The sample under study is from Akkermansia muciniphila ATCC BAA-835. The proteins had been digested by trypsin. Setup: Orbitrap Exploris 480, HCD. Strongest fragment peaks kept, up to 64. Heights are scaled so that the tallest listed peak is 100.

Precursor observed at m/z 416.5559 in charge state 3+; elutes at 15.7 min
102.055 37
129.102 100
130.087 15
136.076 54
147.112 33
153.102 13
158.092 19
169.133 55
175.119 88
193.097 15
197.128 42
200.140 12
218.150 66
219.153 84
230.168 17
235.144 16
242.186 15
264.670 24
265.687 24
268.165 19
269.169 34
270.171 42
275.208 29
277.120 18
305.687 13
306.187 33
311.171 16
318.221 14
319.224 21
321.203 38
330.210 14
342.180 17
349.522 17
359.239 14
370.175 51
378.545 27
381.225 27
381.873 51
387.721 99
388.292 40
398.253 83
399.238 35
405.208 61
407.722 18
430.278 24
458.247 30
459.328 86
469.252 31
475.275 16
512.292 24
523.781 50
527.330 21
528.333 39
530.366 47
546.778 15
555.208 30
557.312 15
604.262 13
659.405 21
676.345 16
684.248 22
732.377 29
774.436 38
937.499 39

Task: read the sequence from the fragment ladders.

The uncharged mass of the precursor at m/z 416.5559 (3+) is 1246.646 Da.

y ions, from the C-terminus, starting at water plus a proton (19.018):
y1 147.112: +128.094 = K
y2 275.208: +128.096 = K
y3 388.292: +113.084 = L/I
y4 459.328: +71.036 = A
y5 530.366: +71.038 = A
y6 659.405: +129.039 = E
y7 774.436: +115.031 = D
y8 937.499: +163.063 = Y
Beyond the last y ion, up to the whole peptide (MH+): 310.15 = a stretch of undetermined residues

Reading, N- to C-terminus: <310.15>YDEAALKK (unresolved stretches are given as masses). I and L are not distinguished.

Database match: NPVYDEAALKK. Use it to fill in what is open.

310.15 = NPV (calculated 310.164)
The whole peptide comes to 1246.656 Da, against 1246.646 measured.

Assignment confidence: probable
Peak annotations:
y1	147.112
y2	275.208
y3	388.292
y4	459.328
y4^2+	230.168
y5	530.366
y5^2+	265.687
y6	659.405
y6^2+	330.210
y7	774.436
y7^2+	387.721
y8	937.499
y8^2+	469.252
y10^3+	378.545
b3	311.171
y1-18	129.102
y1-17	130.087
y6-18^2+	321.203
internal PVYDE	604.262
Imm-E	102.055
Imm-Y	136.076